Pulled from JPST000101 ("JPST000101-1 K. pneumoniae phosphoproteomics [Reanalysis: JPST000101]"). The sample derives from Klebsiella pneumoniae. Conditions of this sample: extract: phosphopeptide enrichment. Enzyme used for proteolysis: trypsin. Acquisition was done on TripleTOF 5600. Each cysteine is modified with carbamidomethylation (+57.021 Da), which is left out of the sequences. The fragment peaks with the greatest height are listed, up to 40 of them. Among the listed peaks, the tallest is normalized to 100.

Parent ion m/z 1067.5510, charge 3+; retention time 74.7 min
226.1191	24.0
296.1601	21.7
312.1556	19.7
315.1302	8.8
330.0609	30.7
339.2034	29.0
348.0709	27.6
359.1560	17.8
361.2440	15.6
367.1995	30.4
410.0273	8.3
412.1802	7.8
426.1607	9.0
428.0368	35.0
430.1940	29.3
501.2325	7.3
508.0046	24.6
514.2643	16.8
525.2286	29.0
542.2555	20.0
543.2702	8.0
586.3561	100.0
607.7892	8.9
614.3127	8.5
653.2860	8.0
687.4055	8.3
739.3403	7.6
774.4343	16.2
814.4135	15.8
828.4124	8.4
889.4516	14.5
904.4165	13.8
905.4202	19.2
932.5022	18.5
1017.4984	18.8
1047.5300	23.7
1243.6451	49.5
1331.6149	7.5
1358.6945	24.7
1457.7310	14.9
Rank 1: QADQVQSFIASGVDAIIVDPVDSASTPQLTK (0.90)
Modifications: none
Error: +2.0 ppm
Matched intensity: 61%
Bond coverage: 13 of 30
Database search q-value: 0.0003
Order not shown by the fragments: Q1-D3, Q4-V5, Q6-F8, A10-I17, P20-V21, S23-A24, P27-Q28, L29-K31
Peaks accounted for: 226.1191 is internal-PQ | 312.1556 is internal-VDP | 315.1302 is b3 | 339.2034 is internal-PQL | 359.1560 is internal-SGVD | 361.2440 is y3 | 426.1607 is b4-NH3 | 514.2643 is a5 | 525.2286 is b5-NH3 | 542.2555 is b5 | 586.3561 is y5 | 653.2860 is b6-NH3 | 687.4055 is y6 | 739.3403 is b7-H2O | 774.4343 is y7 | 904.4165 is b8 | 932.5022 is y9 | 1017.4984 is b9 | 1047.5300 is y10 | 1243.6451 is y12 | 1358.6945 is y13 | 1457.7310 is y14